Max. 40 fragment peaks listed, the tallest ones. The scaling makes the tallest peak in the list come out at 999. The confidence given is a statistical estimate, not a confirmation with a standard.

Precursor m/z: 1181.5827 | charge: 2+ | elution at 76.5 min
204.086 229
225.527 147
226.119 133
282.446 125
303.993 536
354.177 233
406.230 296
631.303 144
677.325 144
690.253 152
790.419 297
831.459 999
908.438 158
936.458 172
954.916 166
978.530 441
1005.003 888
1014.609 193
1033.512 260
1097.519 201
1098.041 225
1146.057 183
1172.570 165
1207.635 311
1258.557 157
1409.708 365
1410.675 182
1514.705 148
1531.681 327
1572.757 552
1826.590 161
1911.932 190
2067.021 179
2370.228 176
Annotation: 406.230 (y4); 831.459 (y8); 978.530 (y9 +F); 1207.635 (y11 +TQ); 1409.708 (y13 +SD); 1572.757 (y14 +Y); 1911.932 (y17 +PEI); 1005.003 (y18(2+) +P); 1033.512 (y19(2+) +G); 1097.519 (y20(2+) +Q); 1146.057 (y21(2+) +P); 354.177 (b4); 677.325 (b7 +PPE); 790.419 (b8 +I); 936.458 (b9-NH3); 1514.705 (b14-NH3); 1172.570 (precursor-H2O(2+)); 226.119 (PQ internal)
Proposed peptides:
  APQGPPEIYSDTQFPSLQSTAK, probability 99%
PTMs: none; Calculated mass: 2361.1489 Da; Error: +0.8 ppm; Share of listed intensity explained: 65%; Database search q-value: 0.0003; Protein's organism: Bos taurus; Neutral mass: 2361.151 Da; Order taken from the database: P6-E7, S10-D11, T12-Q13, P15-Q18, S19-K22

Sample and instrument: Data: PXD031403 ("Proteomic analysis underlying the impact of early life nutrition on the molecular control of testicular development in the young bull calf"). Species: Bos taurus. Sample conditions: material: testes parenchyma. Cleavage enzyme: trypsin. Tandem mass spectra were obtained on Q Exactive by means of HCD fragmentation.